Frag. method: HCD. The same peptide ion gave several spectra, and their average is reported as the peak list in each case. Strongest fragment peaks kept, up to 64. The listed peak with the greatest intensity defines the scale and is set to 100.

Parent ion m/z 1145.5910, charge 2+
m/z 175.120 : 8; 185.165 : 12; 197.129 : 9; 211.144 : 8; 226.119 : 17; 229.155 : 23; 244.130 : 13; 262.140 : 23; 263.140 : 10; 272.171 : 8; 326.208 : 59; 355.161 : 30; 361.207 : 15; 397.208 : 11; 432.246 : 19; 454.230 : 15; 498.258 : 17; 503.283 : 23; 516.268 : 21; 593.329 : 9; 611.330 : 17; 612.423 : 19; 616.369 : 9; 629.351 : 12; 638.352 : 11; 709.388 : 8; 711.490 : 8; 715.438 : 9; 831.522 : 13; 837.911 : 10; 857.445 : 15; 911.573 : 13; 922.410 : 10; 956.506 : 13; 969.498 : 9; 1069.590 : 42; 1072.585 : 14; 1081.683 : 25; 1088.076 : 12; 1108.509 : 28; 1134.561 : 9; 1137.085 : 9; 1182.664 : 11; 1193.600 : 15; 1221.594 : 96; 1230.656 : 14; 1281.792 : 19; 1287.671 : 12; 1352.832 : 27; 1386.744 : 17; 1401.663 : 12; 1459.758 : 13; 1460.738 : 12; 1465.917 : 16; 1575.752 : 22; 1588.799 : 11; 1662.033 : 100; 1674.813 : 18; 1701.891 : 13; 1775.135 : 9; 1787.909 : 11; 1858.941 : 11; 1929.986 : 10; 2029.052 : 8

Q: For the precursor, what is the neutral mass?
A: Subtract 1.00728 from the m/z and multiply the result by 2: 2289.167 Da.

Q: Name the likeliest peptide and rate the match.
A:
1. DRNEMYLSVIPAADVIAAVDK (confidence 99%)

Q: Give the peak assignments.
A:
262.140 y2
361.207 y3
432.246 y4
503.283 y5
616.369 y6
715.438 y7
1069.590 y11
1182.664 y12
1088.076 y20 2+
922.410 b7
1108.509 b9
1221.594 b10
1460.738 b13
1575.752 b14
1674.813 b15
837.911 b15 2+
1787.909 b16
1858.941 b17
1929.986 b18
2029.052 b19
244.130 y2-H2O
1193.600 a10
1137.085 precursor-NH3 2+
355.161 int PAAD
454.230 int PAADV

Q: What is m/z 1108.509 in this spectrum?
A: m/z 1108.509 corresponds to b9, i.e. the first 9 residues (DRNEMYLSV), charge 1+.

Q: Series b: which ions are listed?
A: b7, b9, b10, b13, b14, b15, b16, b17, b18 and b19.

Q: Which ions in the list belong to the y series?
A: y2, y3, y4, y5, y6, y7, y11, y12 and y20.